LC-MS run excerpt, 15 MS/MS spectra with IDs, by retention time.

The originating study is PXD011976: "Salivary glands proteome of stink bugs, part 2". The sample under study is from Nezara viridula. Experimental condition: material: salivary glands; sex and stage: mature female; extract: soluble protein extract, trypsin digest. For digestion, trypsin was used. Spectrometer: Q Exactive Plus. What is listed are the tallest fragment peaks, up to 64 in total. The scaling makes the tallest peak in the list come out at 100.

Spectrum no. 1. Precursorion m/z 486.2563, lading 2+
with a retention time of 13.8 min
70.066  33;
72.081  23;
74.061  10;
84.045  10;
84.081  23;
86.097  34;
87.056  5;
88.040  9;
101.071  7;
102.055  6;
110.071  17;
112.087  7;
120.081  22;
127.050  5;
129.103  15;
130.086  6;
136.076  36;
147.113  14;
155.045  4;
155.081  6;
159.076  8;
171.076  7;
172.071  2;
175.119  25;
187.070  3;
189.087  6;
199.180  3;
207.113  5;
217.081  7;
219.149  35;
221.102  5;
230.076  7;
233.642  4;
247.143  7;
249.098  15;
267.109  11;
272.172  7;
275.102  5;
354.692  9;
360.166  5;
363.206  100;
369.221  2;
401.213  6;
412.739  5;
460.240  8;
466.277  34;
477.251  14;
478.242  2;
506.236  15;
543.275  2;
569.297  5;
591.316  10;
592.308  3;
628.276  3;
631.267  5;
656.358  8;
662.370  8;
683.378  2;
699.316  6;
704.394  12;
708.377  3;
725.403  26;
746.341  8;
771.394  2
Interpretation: [Acetyl]-SYGRPPPR
ID confidence: fairly confident
Could also be: none close
Fragment ions: {"70.066": "immonium P", "102.055": "a1", "112.087": "immonium R-NH3", "136.076": "immonium Y", "175.119": "y1", "233.642": "y4(2+)", "272.172": "y2", "275.102": "b2-H2O", "369.221": "y3", "466.277": "y4", "477.251": "precursor-H2O(2+)", "478.242": "a4", "506.236": "b4", "662.370": "y6-NH3"}

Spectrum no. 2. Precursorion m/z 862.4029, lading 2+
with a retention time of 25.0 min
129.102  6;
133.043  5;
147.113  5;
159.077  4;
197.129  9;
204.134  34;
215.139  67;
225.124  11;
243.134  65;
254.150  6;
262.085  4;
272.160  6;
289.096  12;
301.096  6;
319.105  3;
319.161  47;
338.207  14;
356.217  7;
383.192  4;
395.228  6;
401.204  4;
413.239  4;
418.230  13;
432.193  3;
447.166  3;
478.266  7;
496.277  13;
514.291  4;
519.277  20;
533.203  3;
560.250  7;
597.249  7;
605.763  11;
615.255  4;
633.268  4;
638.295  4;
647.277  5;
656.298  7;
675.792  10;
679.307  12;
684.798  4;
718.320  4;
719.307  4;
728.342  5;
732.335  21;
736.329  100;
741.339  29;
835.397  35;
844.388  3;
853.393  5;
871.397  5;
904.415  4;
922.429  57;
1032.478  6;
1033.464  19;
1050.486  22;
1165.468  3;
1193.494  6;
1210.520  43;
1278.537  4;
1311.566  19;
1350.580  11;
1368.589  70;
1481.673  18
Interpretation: EILGTC[Carbamidomethyl]QSVGC[Carbamidomethyl]TVDGK
ID confidence: confident
Could also be: none close
Fragment ions: {"129.102": "y1-H2O", "133.043": "immonium C(cam)", "147.113": "y1", "159.077": "int(GT)", "204.134": "y2", "215.139": "a2", "225.124": "b2-H2O", "243.134": "b2", "254.150": "int(LGT-H2O)", "262.085": "int(TC[Carbamidomethyl])", "272.160": "int(LGT)", "289.096": "int(C[Carbamidomethyl]Q)", "301.096": "int(GTC[Carbamidomethyl]-H2O)", "319.105": "int(GTC[Carbamidomethyl])", "319.161": "y3", "338.207": "b3-H2O", "356.217": "b3", "395.228": "b4-H2O", "401.204": "y4-NH3", "413.239": "b4", "418.230": "y4", "432.193": "int(LGTC[Carbamidomethyl])", "447.166": "int(GTC[Carbamidomethyl]Q)", "496.277": "b5-H2O", "514.291": "b5", "519.277": "y5", "597.249": "y11-NH3(2+)", "605.763": "y11(2+)", "647.277": "y12-H2O(2+)", "675.792": "y13-H2O(2+)", "679.307": "y6", "684.798": "y13(2+)", "718.320": "y7-H2O", "719.307": "y7-NH3", "732.335": "y14-H2O(2+)", "736.329": "y7", "741.339": "y14(2+)", "835.397": "y8", "853.393": "precursor-H2O(2+)", "871.397": "b8-H2O", "904.415": "y9-H2O", "922.429": "y9", "1032.478": "y10-H2O", "1033.464": "y10-NH3", "1050.486": "y10", "1193.494": "y11-NH3", "1210.520": "y11", "1311.566": "y12", "1350.580": "y13-H2O", "1368.589": "y13", "1481.673": "y14"}

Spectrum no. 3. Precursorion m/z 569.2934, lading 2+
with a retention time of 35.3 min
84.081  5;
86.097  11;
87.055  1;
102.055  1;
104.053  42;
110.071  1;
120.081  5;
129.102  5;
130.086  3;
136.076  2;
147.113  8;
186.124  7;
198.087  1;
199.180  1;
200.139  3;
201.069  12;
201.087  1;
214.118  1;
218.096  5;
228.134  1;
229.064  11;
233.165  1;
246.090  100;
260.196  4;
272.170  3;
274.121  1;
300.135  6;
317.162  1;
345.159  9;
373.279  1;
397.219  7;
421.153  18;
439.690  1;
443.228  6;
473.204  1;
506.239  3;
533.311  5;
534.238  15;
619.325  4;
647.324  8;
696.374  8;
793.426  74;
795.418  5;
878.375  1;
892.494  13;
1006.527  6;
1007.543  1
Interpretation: MNVPYC[Carbamidomethyl]IIK
ID confidence: confident
Could also be: none close
Fragment ions: {"84.081": "immonium K-NH3", "86.097": "immonium L/I", "87.055": "immonium N", "104.053": "immonium M", "129.102": "y1-H2O", "130.086": "y1-NH3", "136.076": "immonium Y", "147.113": "y1", "186.124": "int(NV-CO)", "214.118": "int(NV)", "218.096": "a2", "229.064": "b2-NH3", "246.090": "b2", "260.196": "y2", "274.121": "int(C[Carbamidomethyl]I)", "317.162": "a3", "345.159": "b3", "373.279": "y3", "397.219": "y6(2+)", "421.153": "int(PYC[Carbamidomethyl])", "533.311": "y4", "534.238": "int(PYC[Carbamidomethyl]I)", "647.324": "int(PYC[Carbamidomethyl]II)", "696.374": "y5", "793.426": "y6", "892.494": "y7"}

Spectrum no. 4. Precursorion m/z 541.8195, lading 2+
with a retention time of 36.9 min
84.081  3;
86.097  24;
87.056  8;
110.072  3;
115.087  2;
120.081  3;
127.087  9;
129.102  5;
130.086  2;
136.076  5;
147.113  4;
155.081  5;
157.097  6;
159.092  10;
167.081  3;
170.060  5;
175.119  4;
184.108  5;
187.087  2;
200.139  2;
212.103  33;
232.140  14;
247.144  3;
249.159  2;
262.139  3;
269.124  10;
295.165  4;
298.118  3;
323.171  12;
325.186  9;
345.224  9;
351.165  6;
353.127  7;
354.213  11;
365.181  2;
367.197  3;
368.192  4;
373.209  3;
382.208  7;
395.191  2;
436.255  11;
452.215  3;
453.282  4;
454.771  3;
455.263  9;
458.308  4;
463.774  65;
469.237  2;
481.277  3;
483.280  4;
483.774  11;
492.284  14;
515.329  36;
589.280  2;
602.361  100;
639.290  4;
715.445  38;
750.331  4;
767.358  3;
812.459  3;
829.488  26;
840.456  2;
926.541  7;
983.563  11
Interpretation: VGPNLSGLIGR
ID confidence: confident
Could also be: none close
Fragment ions: {"86.097": "immonium L/I", "87.056": "immonium N", "127.087": "int(GP-CO)", "129.102": "a2", "155.081": "int(GP)", "157.097": "b2", "175.119": "y1", "184.108": "int(PN-CO)", "212.103": "int(PN)", "232.140": "y2", "269.124": "int(GPN)", "325.186": "int(PNL)", "345.224": "y3", "351.165": "b4-NH3", "368.192": "b4", "382.208": "int(GPNL)", "453.282": "a5", "454.771": "y9-H2O(2+)", "455.263": "y9-NH3(2+)", "458.308": "y4", "463.774": "y9(2+)", "469.237": "int(PNLSG)", "481.277": "b5", "483.280": "y10-H2O(2+)", "483.774": "y10-NH3(2+)", "492.284": "y10(2+)", "515.329": "y5", "602.361": "y6", "715.445": "y7", "812.459": "y8-NH3", "829.488": "y8", "926.541": "y9", "983.563": "y10"}

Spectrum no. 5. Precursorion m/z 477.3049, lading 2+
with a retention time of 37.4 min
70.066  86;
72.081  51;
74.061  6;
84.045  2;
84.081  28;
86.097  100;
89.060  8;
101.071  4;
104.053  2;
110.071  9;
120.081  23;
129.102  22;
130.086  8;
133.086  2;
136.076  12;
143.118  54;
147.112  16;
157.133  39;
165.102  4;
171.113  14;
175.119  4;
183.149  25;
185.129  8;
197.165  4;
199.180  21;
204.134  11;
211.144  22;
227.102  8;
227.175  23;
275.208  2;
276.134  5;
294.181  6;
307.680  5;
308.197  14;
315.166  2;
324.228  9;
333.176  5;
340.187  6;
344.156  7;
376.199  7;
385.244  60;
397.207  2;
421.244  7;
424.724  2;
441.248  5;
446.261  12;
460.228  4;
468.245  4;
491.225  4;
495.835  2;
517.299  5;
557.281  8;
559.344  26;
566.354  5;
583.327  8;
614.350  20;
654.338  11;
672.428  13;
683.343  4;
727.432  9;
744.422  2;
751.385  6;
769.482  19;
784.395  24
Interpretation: AIPLILEGK
ID confidence: confident
Could also be: none close
Fragment ions: {"70.066": "immonium P", "84.045": "immonium E-H2O", "84.081": "immonium K-NH3", "86.097": "immonium L/I", "129.102": "y1-H2O", "130.086": "y1-NH3", "147.112": "y1", "157.133": "a2", "183.149": "int(IP-CO)", "185.129": "b2", "199.180": "int(LI-CO)", "204.134": "y2", "211.144": "int(IP)", "227.175": "int(LI)", "315.166": "y3-H2O", "324.228": "int(IPL)", "333.176": "y3", "385.244": "y7(2+)", "446.261": "y4", "559.344": "y5", "566.354": "int(PLILE)", "672.428": "y6", "769.482": "y7"}

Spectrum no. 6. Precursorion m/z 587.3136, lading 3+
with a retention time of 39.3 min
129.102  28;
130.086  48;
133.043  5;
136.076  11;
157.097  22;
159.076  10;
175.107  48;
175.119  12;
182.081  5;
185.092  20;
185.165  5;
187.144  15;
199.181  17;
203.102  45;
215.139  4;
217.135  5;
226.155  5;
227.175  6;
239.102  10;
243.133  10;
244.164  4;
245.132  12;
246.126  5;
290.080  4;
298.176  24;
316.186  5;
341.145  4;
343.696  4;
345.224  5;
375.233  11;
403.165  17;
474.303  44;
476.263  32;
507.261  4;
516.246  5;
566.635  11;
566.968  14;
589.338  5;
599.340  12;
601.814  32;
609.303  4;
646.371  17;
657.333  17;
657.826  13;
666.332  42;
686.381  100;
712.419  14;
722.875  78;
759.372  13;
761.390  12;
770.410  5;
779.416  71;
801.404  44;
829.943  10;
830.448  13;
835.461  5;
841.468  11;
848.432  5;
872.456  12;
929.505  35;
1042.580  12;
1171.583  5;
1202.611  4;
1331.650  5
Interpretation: TTILEC[Carbamidomethyl]LKDPDVSIR
ID confidence: confident
Could also be: none close
Fragment ions: {"133.043": "immonium C(cam)", "175.107": "a2", "175.119": "y1", "185.092": "b2-H2O", "187.144": "int(TI-CO)", "199.181": "int(IL-CO)", "203.102": "b2", "215.139": "int(TI)", "227.175": "int(IL)", "243.133": "int(LE)", "290.080": "int(EC[Carbamidomethyl])", "298.176": "b3-H2O", "316.186": "b3", "343.696": "y6(2+)", "375.233": "y3", "403.165": "int(LEC[Carbamidomethyl])", "474.303": "y4", "516.246": "int(ILEC[Carbamidomethyl])", "589.338": "y5", "601.814": "y10(2+)", "657.333": "y11-H2O(2+)", "657.826": "y11-NH3(2+)", "666.332": "y11(2+)", "686.381": "y6", "722.875": "y12(2+)", "770.410": "y13-H2O(2+)", "779.416": "y13(2+)", "801.404": "y7", "829.943": "y14(2+)", "830.448": "y14(2+)+i", "929.505": "y8", "1042.580": "y9", "1171.583": "b10", "1202.611": "y10", "1331.650": "y11"}
Looks chimeric with: KLDEIIEASDGIMVAR (3+), giving y3 345.224, y4 476.263, b5 599.340, y6 646.371, b6 712.419, y7 761.390, b7 841.468, y8 848.432

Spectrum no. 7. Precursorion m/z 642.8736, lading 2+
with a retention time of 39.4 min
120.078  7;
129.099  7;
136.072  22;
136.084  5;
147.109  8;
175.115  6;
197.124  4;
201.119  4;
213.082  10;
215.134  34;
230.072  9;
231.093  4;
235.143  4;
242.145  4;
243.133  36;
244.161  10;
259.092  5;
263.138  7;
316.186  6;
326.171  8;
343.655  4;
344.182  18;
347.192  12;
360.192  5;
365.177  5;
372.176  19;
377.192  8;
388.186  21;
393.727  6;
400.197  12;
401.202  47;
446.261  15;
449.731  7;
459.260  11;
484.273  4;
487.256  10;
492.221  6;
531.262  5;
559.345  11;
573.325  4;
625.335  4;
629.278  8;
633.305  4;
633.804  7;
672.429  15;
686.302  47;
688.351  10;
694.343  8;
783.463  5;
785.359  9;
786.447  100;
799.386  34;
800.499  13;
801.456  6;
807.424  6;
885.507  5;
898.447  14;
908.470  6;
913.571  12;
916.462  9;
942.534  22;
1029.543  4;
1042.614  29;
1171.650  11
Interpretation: IEELQLIVAEK
ID confidence: confident
Could also be: none close
Fragment ions: {"243.133": "b2", "344.182": "a3", "347.192": "y3", "372.176": "b3", "446.261": "y4", "484.273": "int(ELQL)", "559.345": "y5", "672.429": "y6", "783.463": "y7-NH3", "913.571": "y8", "1042.614": "y9", "1171.650": "y10"}

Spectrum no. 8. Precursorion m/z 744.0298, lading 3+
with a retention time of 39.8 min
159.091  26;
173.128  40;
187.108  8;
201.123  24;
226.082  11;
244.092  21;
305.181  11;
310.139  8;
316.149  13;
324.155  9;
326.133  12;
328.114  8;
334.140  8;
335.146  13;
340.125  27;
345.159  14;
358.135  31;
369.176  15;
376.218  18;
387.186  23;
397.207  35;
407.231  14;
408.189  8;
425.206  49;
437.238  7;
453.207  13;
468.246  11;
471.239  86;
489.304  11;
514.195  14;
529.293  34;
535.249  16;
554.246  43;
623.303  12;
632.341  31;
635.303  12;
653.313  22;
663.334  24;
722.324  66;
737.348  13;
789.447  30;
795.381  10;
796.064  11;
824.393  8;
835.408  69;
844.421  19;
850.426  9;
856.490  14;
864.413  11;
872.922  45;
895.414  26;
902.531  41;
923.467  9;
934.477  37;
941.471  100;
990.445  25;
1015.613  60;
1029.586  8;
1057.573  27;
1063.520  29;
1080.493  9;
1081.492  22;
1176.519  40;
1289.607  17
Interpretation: KYEEIPDDWIPPDPQPYK
ID confidence: fairly confident
Could also be: none close
Fragment ions: {"159.091": "immonium W", "310.139": "int(PPD)", "328.114": "int(PDD)", "407.231": "y3", "471.239": "y8(2+)", "514.195": "int(PDDW)", "535.249": "int(PPDPQ)", "632.341": "y5", "663.334": "b5", "844.421": "y7", "923.467": "y8-H2O", "941.471": "y8", "990.445": "b8", "1176.519": "b9", "1289.607": "b10"}

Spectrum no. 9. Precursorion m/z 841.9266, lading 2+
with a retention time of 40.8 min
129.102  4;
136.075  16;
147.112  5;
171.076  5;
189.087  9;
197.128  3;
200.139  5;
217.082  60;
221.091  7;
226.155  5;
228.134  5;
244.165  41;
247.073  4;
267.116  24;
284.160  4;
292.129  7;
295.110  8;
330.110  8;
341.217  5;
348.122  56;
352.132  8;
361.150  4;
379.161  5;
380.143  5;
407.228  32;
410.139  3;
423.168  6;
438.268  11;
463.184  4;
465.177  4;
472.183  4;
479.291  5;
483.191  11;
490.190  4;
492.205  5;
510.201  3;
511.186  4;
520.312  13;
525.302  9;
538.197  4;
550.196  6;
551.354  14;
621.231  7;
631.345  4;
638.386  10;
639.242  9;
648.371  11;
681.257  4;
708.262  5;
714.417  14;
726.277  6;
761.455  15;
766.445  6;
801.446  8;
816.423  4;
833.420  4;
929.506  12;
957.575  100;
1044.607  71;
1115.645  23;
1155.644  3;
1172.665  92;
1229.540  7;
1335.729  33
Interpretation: TDMYGASPVLQIYPK
ID confidence: fairly confident
Could also be: none close
Fragment ions: {"129.102": "y1-H2O", "136.075": "immonium Y", "147.112": "y1", "189.087": "a2", "197.128": "int(PV)", "217.082": "b2", "221.091": "int(YG)", "226.155": "y2-H2O", "244.165": "y2", "247.073": "int(DM)", "267.116": "int(MY-CO)", "284.160": "int(SPV)", "292.129": "int(YGA)", "295.110": "int(MY)", "330.110": "b3-H2O", "341.217": "int(VLQ)", "348.122": "b3", "352.132": "int(MYG)", "379.161": "int(YGAS)", "407.228": "y3", "410.139": "int(DMY)", "423.168": "int(MYGA)", "438.268": "int(PVLQ)", "479.291": "y8(2+)", "483.191": "a4", "511.186": "b4", "520.312": "y4", "550.196": "b5-H2O", "551.354": "int(PVLQI)", "621.231": "b6-H2O", "631.345": "y5-NH3", "639.242": "b6", "648.371": "y5", "708.262": "b7-H2O", "714.417": "int(PVLQIY)", "726.277": "b7", "761.455": "y6", "833.420": "precursor-NH3(2+)", "957.575": "y8", "1044.607": "y9", "1115.645": "y10", "1155.644": "y11-NH3", "1172.665": "y11", "1335.729": "y12"}

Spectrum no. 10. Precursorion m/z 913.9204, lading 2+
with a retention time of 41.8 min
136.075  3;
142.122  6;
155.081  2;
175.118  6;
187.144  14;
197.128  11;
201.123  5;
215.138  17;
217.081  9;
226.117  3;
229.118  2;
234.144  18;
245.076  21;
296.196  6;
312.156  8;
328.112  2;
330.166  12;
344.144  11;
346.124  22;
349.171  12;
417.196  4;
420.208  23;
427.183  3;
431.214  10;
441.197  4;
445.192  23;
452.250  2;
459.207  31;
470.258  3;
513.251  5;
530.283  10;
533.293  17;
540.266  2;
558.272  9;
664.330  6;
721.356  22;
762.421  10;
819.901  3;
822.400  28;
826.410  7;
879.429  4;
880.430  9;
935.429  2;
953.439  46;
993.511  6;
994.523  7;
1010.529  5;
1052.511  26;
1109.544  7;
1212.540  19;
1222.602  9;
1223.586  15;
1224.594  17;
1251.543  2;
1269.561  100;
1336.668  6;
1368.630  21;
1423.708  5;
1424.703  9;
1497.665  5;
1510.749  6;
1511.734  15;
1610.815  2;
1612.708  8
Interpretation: ITDEVGC[Carbamidomethyl]VMTGMIADSK
ID confidence: confident
Could also be: none close
Fragment ions: {"187.144": "a2", "197.128": "b2-H2O", "201.123": "int(EV-CO)", "215.138": "b2", "217.081": "int(TD)", "229.118": "int(EV)", "234.144": "y2", "245.076": "int(DE)", "312.156": "b3-H2O", "328.112": "int(TDE-H2O)", "330.166": "b3", "344.144": "int(DEV)", "346.124": "int(TDE)", "349.171": "y3", "420.208": "y4", "431.214": "a4", "441.197": "b4-H2O", "445.192": "int(TDEV)", "459.207": "b4", "530.283": "a5", "533.293": "y5", "540.266": "b5-H2O", "558.272": "b5", "664.330": "y6", "721.356": "y7", "822.400": "y8", "935.429": "y9-H2O", "953.439": "y9", "1052.511": "y10", "1212.540": "y11", "1251.543": "y12-H2O", "1269.561": "y12", "1368.630": "y13", "1497.665": "y14", "1612.708": "y15"}

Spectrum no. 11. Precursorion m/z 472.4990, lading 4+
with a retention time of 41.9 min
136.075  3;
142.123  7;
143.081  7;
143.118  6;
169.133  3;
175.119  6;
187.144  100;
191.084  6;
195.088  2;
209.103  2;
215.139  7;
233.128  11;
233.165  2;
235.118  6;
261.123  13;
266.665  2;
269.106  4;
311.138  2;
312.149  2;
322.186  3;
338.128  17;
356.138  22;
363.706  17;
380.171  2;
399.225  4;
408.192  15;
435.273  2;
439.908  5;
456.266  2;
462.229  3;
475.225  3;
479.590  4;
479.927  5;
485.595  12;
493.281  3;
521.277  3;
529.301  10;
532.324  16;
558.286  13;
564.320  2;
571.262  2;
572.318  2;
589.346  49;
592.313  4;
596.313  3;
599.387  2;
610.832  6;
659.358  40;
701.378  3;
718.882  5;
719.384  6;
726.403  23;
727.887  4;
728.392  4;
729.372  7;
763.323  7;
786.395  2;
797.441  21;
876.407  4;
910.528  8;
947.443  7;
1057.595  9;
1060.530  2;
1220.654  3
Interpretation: TISMHPYFIAHGPLFR
ID confidence: confident
Could also be: none close
Fragment ions: {"136.075": "immonium Y", "175.119": "y1", "187.144": "a2", "195.088": "int(HG)", "209.103": "int(AH)", "215.139": "b2", "233.128": "int(PY-CO)", "235.118": "int(HP)", "261.123": "int(PY)", "266.665": "y4(2+)", "269.106": "int(MH)", "311.138": "int(YF)", "322.186": "y2", "338.128": "int(SMH-H2O)", "356.138": "int(SMH)", "363.706": "y6(2+)", "399.225": "y7(2+)", "408.192": "int(PYF)", "435.273": "y3", "439.908": "y11(3+)", "485.595": "y12(3+)", "521.277": "int(PYFI)", "529.301": "y9(2+)", "532.324": "y4", "558.286": "y14(3+)", "572.318": "y5-NH3", "589.346": "y5", "592.313": "int(PYFIA)", "610.832": "y10(2+)", "659.358": "y11(2+)", "726.403": "y6", "727.887": "y12(2+)", "728.392": "y12(2+)+i", "729.372": "int(PYFIAH)", "797.441": "y7", "910.528": "y8", "1057.595": "y9", "1220.654": "y10"}

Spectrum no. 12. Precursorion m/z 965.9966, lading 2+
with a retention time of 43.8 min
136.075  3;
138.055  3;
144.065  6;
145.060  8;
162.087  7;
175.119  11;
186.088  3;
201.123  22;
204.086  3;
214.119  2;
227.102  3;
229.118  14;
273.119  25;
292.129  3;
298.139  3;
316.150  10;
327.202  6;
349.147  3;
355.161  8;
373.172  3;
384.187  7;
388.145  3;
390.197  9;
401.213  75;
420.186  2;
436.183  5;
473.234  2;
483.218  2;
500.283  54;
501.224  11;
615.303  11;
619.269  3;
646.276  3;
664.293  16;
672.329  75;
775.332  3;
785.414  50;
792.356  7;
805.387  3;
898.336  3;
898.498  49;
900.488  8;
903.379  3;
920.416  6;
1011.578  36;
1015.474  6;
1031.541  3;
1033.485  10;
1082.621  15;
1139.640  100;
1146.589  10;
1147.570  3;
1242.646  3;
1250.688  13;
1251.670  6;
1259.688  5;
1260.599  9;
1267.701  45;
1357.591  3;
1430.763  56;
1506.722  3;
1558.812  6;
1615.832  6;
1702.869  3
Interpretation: DLSGQYQGALLLGDVPER
ID confidence: confident
Could also be: none close
Fragment ions: {"136.075": "immonium Y", "145.060": "int(SG)", "175.119": "y1", "186.088": "int(GQ)", "201.123": "a2", "227.102": "int(PE)", "229.118": "b2", "273.119": "int(SGQ)", "292.129": "int(QY)", "298.139": "b3-H2O", "316.150": "b3", "355.161": "b4-H2O", "373.172": "b4", "384.187": "y3-NH3", "401.213": "y3", "420.186": "int(QYQ)", "436.183": "int(SGQY)", "473.234": "a5", "483.218": "b5-H2O", "500.283": "y4", "501.224": "b5", "615.303": "y5", "646.276": "b6-H2O", "664.293": "b6", "672.329": "y6", "775.332": "b7-NH3", "785.414": "y7", "792.356": "b7", "898.498": "y8", "903.379": "b9-NH3", "920.416": "b9", "1011.578": "y9", "1015.474": "b10-H2O", "1033.485": "b10", "1082.621": "y10", "1139.640": "y11", "1146.589": "b11", "1242.646": "b12-NH3", "1250.688": "y12-NH3", "1267.701": "y12", "1430.763": "y13", "1558.812": "y14", "1615.832": "y15", "1702.869": "y16"}

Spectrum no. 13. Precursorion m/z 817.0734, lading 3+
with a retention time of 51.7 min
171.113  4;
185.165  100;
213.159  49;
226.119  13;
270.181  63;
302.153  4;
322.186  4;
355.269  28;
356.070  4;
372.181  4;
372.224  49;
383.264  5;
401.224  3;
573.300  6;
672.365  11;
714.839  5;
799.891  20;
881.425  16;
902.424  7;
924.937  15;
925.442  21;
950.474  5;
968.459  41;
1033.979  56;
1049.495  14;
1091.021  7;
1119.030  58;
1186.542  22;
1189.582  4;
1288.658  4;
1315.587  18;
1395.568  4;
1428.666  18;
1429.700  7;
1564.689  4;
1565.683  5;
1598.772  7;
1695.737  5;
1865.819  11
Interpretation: LVGIMSSYGLLEHFDDVSNPQK
ID confidence: confident
Could also be: none close
Fragment ions: {"171.113": "int(GI)", "185.165": "a2", "213.159": "b2", "226.119": "int(PQ)", "270.181": "b3", "302.153": "int(GIM)", "355.269": "a4", "372.224": "y3", "383.264": "b4", "573.300": "y5", "672.365": "y6", "714.839": "y12(2+)", "799.891": "y14(2+)", "881.425": "y15(2+)", "902.424": "y8", "924.937": "y16(2+)", "925.442": "y16(2+)+i", "968.459": "y17(2+)", "1033.979": "y18(2+)", "1049.495": "y9", "1119.030": "y20(2+)", "1186.542": "y10", "1315.587": "y11", "1428.666": "y12", "1598.772": "y14"}

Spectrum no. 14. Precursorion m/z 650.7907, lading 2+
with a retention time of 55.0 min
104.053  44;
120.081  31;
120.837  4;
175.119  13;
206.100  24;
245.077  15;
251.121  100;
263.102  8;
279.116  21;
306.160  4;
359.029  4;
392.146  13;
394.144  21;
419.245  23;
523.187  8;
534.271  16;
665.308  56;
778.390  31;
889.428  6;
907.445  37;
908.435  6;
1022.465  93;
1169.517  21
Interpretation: MFDEIMDLMR
ID confidence: confident
Could also be: none close
Fragment ions: {"104.053": "immonium M", "120.081": "immonium F", "175.119": "y1", "245.077": "int(DE)", "251.121": "a2", "263.102": "int(FD)", "279.116": "b2", "306.160": "y2", "392.146": "int(FDE)", "394.144": "b3", "419.245": "y3", "523.187": "b4", "534.271": "y4", "665.308": "y5", "778.390": "y6", "889.428": "y7-H2O", "907.445": "y7", "1022.465": "y8"}

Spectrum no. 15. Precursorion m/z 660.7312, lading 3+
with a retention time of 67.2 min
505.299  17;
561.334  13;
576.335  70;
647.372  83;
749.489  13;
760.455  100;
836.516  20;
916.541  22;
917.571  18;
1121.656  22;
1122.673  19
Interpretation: LPLVVVQSVEGVLAASSALK
ID confidence: fairly confident
Could also be: none close
Fragment ions: {"505.299": "y5", "576.335": "y6", "647.372": "y7", "749.489": "b7", "760.455": "y8", "836.516": "b8", "916.541": "y10", "917.571": "b9-H2O", "1121.656": "b11"}